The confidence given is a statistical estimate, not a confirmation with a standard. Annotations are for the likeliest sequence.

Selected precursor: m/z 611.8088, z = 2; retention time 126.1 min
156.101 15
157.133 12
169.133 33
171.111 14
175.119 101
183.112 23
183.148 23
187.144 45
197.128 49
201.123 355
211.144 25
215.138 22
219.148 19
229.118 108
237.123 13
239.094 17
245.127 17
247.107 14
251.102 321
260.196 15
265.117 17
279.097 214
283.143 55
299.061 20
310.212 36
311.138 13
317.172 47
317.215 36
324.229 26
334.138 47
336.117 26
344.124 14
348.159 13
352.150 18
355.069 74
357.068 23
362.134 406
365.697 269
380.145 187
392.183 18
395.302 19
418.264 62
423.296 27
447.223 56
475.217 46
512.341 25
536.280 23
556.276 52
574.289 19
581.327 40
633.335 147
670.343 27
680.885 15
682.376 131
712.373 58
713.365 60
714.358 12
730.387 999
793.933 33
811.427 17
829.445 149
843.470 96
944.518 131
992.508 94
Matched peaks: 175.12 y1, 183.15 int LP-CO, 187.14 int TL-CO, 197.13 int TL-H2O, 211.14 int LP, 215.14 int TL, 237.12 int YT-CO, 245.13 int PF, 247.11 int YT-H2O, 251.10 a2, 265.12 int YT, 279.10 b2, 317.17 y5^2, 352.15 a3, 362.13 b3-H2O, 365.70 y6^2, 380.15 b3, 475.22 b4-H2O, 536.28 y4, 556.28 int PPFVD, 633.34 y5, 712.37 y6-H2O, 713.37 y6-NH3, 730.39 y6, 843.47 y7, 944.52 y8
Putative IDs:
1) DYTLPPFVDR (99%)
Elemental formula: C57H83N13O17
Calculated mass: 1221.6030 Da
Mass error: +0.0 ppm
Share of listed intensity explained: 66%
Bond coverage: 6 of 9
From protein: Bifunctional phosphoglucose/phosphomannose isomerase (aq_750, O66954)
Protein positions: 63-72
Taxon: Aquifex aeolicus
Stretches of unproven order: D1-Y2, F7-D9

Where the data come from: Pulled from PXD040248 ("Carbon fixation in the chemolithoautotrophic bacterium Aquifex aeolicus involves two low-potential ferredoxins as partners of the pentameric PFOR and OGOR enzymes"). Species: Aquifex aeolicus. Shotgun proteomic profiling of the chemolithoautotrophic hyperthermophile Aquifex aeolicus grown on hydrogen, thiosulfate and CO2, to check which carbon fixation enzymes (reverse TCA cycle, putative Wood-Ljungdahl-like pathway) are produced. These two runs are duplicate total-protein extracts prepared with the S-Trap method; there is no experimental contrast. Sample details: strain: VF5; material: cells; medium: SME mineral medium with thiosulfate under H2/CO2; time: late exponential phase; extract: total protein extract (5% SDS), S-Trap digestion. Enzymatic digestion was performed using trypsin. Data were collected with HCD fragmentation on Q Exactive.